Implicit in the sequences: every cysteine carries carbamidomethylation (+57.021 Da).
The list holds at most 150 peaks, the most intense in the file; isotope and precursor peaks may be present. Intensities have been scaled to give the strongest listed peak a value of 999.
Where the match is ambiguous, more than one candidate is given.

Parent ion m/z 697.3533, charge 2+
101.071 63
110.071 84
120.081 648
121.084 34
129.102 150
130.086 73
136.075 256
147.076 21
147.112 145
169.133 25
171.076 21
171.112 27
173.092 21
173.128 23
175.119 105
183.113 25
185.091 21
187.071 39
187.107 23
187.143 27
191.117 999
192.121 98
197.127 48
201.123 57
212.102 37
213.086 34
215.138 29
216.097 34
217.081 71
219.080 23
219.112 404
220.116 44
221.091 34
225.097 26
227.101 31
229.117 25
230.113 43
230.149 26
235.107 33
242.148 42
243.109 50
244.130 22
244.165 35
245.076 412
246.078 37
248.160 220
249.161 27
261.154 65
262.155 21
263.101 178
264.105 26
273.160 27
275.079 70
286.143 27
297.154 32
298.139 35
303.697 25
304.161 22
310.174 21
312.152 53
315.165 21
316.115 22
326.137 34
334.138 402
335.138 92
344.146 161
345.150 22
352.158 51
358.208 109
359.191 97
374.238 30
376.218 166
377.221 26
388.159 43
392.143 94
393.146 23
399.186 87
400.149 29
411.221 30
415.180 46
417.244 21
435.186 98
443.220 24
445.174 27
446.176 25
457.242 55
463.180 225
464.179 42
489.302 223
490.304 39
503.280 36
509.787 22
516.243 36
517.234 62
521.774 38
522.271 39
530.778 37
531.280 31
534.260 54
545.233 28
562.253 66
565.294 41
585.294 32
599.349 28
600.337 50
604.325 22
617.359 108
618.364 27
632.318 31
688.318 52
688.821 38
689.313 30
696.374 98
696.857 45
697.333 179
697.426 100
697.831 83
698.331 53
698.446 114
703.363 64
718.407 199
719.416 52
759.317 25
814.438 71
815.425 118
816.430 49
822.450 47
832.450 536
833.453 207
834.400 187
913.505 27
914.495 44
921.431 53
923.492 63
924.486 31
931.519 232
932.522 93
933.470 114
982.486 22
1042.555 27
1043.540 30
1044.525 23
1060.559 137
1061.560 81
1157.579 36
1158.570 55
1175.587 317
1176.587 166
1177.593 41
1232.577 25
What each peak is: imm Q (101.071) | imm F (120.081) | imm F isotope (121.084) | y1-H2O (129.102) | y1-NH3 (130.086) | y1 (147.112) | a2 (191.117) | a2 isotope (192.121) | int EV-CO (201.123) | int TQ-H2O (212.102) | int NT (216.097) | int DE-CO (217.081) | b2 (219.112) | b2 isotope (220.116) | int EV (229.117) | int TQ (230.113) | y2-H2O (230.149) | int FD-CO (235.107) | int QL (242.148) | int DE (245.076) | int DE isotope (246.078) | y2 (248.160) | y2 isotope (249.161) | int FD (263.101) | int FD isotope (264.105) | int VNT-H2O (297.154) | int VNT (315.165) | b3 (334.138) | int DEV (344.146) | int DEV isotope (345.150) | y3-H2O (358.208) | y3-NH3 (359.191) | y3 (376.218) | y3 isotope (377.221) | int FDE (392.143) | int FDE isotope (393.146) | a4 (435.186) | b4-H2O (445.174) | int NTQL (457.242) | b4 (463.180) | b4 isotope (464.179) | y4 (489.302) | y4 isotope (490.304) | y9-H2O²⁺ (521.774) | y9-NH3²⁺ (522.271) | y9²⁺ (530.778) | y9²⁺ isotope (531.280) | b5 (562.253) | y5-H2O (599.349) | y5-NH3 (600.337) | y5 (617.359) | y5 isotope (618.364) | y6 (718.407) | y6 isotope (719.416) | y7-H2O (814.438) | y7-NH3 (815.425) | y7-NH3 isotope (816.430) | y7 (832.450) | y7 isotope (833.453) | y8-H2O (913.505) | y8-NH3 (914.495) | y8 (931.519) | y8 isotope (932.522) | y9-H2O (1042.555) | y9-NH3 (1043.540) | y9 (1060.559) | y9 isotope (1061.560) | y10-H2O (1157.579) | y10-NH3 (1158.570) | y10 (1175.587) | y10 isotope (1176.587) | y10 2nd isotope (1177.593)
Ranking: {"AFDEVNTQLQTK": "99%"}
Modified residues: none; Elemental formula: C60H96N16O22; Calculated mass: 1392.6885 Da; Matched intensity: 70%; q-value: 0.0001
Likely interfering peptide: YGNQVMAEELNK [z=2] - b2 (221.091) | y2 (261.154) | y3 (374.238) | y4 (503.280) | y6 (703.363) | y7 (834.400) | y8 (933.470)

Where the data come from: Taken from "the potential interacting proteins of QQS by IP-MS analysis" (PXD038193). Organism(s): Arabidopsis thaliana. Sample details: material: anthers; time: flower stage 12-15; genotype: QQS overexpression (35S:QQS-Flag); extract: anti-FLAG immunoprecipitation. Peptides were produced with trypsin as the protease. MS/MS on LTQ, fragmentation by HCD.